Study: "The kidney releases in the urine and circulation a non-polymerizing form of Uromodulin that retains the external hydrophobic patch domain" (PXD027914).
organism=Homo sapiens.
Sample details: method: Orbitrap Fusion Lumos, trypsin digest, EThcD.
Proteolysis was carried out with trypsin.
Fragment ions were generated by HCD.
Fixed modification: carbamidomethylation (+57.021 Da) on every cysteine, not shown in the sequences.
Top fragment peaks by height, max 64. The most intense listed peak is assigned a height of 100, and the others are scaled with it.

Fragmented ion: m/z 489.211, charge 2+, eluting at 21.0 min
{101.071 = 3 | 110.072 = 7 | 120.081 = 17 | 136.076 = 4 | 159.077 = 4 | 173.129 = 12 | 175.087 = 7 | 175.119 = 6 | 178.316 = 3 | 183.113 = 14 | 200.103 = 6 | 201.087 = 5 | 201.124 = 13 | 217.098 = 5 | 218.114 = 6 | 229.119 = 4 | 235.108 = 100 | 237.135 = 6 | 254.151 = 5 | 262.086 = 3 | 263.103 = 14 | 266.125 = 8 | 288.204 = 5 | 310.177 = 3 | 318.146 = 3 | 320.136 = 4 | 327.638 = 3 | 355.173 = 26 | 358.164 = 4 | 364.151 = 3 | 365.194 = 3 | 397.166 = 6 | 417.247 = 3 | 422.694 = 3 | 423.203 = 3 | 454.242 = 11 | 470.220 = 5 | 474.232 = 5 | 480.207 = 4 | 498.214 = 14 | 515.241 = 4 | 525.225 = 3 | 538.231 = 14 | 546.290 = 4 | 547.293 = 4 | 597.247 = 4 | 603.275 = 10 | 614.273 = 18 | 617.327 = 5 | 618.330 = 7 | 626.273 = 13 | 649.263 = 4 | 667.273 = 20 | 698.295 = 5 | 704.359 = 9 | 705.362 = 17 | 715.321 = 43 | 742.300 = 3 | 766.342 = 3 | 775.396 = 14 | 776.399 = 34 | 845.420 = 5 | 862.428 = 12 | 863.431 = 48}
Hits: {"DFTCVHQA": "confident"}
Modifications: only the fixed ones; Calculated monoisotopic mass: 976.4073 Da; Bond coverage: 5 of 7; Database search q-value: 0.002; From protein: Plasma protease C1 inhibitor (SERPING1, P05155); Location: 202-209; Taxon: Homo sapiens; Observed mass: 976.407 Da; Cleavage: one end was not made by the enzyme; Stretches of unproven order: D1-F2, Q7-A8
Peak labels: y2 218.114; y3 355.173; y4 454.242; y5 614.273; y6 715.321; y6²⁺ 358.164; b2 263.103; b3 364.151; y2-H2O 200.103; y2-NH3 201.087; y5-NH3 597.247; y6-NH3 698.295; y7-H2O²⁺ 422.694; b6-H2O 742.300; a2 235.108; parent-H2O²⁺ 480.207; int VH 237.135; int TC 262.086; int HQ 266.125; int VHQ 365.194; int CVH 397.166; int TCVH 498.214; int CVHQ 525.225; Q immonium 101.071; H immonium 110.072; F immonium 120.081